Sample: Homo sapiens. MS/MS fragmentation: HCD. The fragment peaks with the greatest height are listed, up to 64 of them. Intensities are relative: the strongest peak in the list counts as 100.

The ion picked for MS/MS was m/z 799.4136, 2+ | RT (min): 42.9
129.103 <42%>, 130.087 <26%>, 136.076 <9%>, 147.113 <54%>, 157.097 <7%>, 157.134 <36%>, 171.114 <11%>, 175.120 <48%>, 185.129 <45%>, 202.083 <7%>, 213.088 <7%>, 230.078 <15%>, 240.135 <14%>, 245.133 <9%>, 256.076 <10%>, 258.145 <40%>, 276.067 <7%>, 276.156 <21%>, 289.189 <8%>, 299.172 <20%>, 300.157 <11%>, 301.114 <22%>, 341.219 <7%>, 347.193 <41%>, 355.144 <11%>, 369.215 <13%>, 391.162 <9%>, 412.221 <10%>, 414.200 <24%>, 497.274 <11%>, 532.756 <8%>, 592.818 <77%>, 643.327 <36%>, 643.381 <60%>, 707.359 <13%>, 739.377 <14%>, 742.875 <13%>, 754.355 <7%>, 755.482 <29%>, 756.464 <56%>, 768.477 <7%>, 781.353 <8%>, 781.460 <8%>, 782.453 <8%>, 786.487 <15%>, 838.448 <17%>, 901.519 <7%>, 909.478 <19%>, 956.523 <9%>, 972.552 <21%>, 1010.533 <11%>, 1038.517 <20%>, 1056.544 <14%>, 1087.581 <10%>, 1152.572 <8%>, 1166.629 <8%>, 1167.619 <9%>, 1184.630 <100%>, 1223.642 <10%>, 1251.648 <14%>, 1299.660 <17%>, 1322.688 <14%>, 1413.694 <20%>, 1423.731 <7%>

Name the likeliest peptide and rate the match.
LANDPDADRLAVAEK
Assignment confidence: very high, 99%

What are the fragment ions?
129.103: y1-18
130.087: y1-17
147.113: y1
157.134: a2
171.114: internal-AV
185.129: b2
202.083: internal-ND-28
213.088: internal-DP
230.078: internal-ND
258.145: y2-18
276.156: y2
299.172: b3
300.157: internal-VAE
301.114: internal-AND
347.193: y3
414.200: b4
532.756: b10-17^2
592.818: y11^2
707.359: y13^2
742.875: y14^2
768.477: y7-18
786.487: y7
901.519: y8
972.552: y9
1087.581: y10
1152.572: b11
1166.629: y11-18
1167.619: y11-17
1184.630: y11
1223.642: a12
1251.648: b12
1299.660: y12
1322.688: b13
1413.694: y13

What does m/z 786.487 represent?
Peak m/z 786.487 -> y7: the last 7 residues (RLAVAEK), charge 1+.

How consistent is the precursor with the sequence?
A theoretical m/z of 799.4127 puts the error at +1.2 ppm.

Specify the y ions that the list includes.
y1, y2, y3, y7, y8, y9, y10, y11, y12, y13 and y14.

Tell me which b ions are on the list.
b2, b3, b4, b11, b12 and b13.